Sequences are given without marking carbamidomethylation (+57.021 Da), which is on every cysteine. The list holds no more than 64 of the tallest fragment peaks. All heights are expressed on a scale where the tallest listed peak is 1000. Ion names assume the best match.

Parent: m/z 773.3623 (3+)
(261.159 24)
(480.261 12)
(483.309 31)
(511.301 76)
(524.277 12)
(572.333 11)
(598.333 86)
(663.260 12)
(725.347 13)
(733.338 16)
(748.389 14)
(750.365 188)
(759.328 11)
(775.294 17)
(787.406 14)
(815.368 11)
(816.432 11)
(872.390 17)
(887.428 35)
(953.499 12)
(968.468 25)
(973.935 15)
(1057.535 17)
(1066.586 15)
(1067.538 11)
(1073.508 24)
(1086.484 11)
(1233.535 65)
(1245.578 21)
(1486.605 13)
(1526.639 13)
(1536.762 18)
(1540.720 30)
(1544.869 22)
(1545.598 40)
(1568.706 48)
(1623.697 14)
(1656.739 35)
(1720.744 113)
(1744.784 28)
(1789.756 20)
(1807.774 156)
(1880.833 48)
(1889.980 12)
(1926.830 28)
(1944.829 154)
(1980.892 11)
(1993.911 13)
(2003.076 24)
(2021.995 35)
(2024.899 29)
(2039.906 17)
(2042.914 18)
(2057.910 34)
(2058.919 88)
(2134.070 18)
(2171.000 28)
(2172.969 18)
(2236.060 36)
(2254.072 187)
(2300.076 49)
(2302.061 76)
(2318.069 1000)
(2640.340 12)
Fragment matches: precursor 2318.069 | y6 750.365 | y15 1807.774 | y16 1944.829 | y14 1720.744 | b5 598.333 | b4 511.301 | y9 1233.535 | y16-CH4SO 1880.833 | b13 1568.706 | y7 887.428 | y14-CH4SO 1656.739 | y17 2057.910 | a4 483.309 | a13 1540.720 | b17 2024.899 | y18 2171.000 | y16-H2O 1926.830 | b9-H2O 968.468 | b2 261.159 | y8 1073.508 | b11 1245.578 | y15-H2O 1789.756 | y17-H2O 2039.906 | y6-NH3 733.338 | y13 1623.697 | y17-CH4SO 1993.911 | y4 524.277 | b10-H2O 1067.538 | b18 2+ 1086.484
Call: FLLHSPGM[Oxidation]SVCWHPEETFK
Est. probability: 0.85
Other candidates: FLLHSP[Oxidation]GMSVCWHPEETFK, probability 0.10
PTMs: oxidation on M8
Monoisotopic mass: 2317.0660 Da
Precursor error: -0.4 ppm
Cleavages seen: 13 of 18
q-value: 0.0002
From protein: Nucleoporin Nup37 (Nup37, Q9CWU9)
Residues: 162-180
Precursor neutral mass: 2317.065 Da

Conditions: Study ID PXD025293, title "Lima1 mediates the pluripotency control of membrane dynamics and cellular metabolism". This one is from Mus musculus. Sample details: treatment: proximity-dependent biotinylation of Lima1 interactors; extract: anti-biotin antibody enrichment of biotinylated peptides. For digestion, trypsin was used. Instrument of acquisition: timsTOF Pro. Charge deconvolution was applied to those fragments whose charge was readable.